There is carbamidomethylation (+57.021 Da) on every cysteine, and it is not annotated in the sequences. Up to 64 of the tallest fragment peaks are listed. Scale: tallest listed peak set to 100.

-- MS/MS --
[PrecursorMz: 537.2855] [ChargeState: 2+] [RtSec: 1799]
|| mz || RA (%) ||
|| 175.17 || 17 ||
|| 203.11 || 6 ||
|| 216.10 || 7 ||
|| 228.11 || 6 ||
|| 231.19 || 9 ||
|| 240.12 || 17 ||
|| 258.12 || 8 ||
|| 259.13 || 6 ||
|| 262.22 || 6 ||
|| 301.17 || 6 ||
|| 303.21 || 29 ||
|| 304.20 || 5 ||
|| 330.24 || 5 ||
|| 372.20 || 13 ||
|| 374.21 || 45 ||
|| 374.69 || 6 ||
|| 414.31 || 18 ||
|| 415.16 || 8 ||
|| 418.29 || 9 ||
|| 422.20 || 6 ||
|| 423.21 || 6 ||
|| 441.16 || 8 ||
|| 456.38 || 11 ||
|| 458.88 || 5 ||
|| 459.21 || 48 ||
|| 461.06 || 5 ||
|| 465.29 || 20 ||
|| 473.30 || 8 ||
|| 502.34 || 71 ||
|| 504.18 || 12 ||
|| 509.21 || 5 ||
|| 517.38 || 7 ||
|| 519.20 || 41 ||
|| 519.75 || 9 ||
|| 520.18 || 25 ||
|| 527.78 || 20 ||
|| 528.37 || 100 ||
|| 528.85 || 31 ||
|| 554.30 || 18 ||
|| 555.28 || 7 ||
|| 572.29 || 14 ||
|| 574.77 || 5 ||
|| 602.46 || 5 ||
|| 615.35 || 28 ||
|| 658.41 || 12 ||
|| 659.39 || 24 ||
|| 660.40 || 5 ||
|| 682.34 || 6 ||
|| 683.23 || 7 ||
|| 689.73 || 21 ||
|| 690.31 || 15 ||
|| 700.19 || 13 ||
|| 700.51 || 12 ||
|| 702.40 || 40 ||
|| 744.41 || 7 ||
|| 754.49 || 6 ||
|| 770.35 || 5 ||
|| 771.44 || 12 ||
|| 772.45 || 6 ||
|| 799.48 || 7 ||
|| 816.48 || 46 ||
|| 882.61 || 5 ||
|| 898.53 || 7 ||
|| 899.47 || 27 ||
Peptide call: GSINSLQAQR (confidence 0.99)
Monoisotopic mass: 1072.5625 Da
Error: -5.7 ppm
Share of listed intensity explained: 59%
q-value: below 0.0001
Source protein: TIR domain-containing protein (AB1Y20_009135, A0AB34K170)
Observed mass: 1072.556 Da
Order not fixed by the main ion series: G1-S2
Marked peaks: {"y1": 175.17, "y2": 303.21, "y3": 374.21, "y4": 502.34, "y5": 615.35, "y6": 702.40, "y7": 816.48, "y8^2+": 465.29, "b3": 258.12, "b4": 372.20, "b5": 459.21, "b6": 572.29, "b7": 700.51, "b8": 771.44, "b9": 899.47, "y7-NH3": 799.48, "y8-H2O^2+": 456.38, "b3-H2O": 240.12, "b5-H2O": 441.16, "b6-H2O": 554.30, "b7-H2O": 682.34, "b8-NH3": 754.49, "precursor-H2O^2+": 528.37, "b8 M+1": 772.45}

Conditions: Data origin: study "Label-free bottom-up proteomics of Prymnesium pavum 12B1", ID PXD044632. Taxon: Prymnesium parvum. Sample conditions: strain: 12B1; material: lyophilized cell pellet; extract: tryptic peptides (urea/SDS lysate). Peptides were produced with trypsin as the protease. Precursors were fragmented using CID; instrument: Orbitrap Fusion. Fragment masses are of low resolution, good to about 0.5 m/z.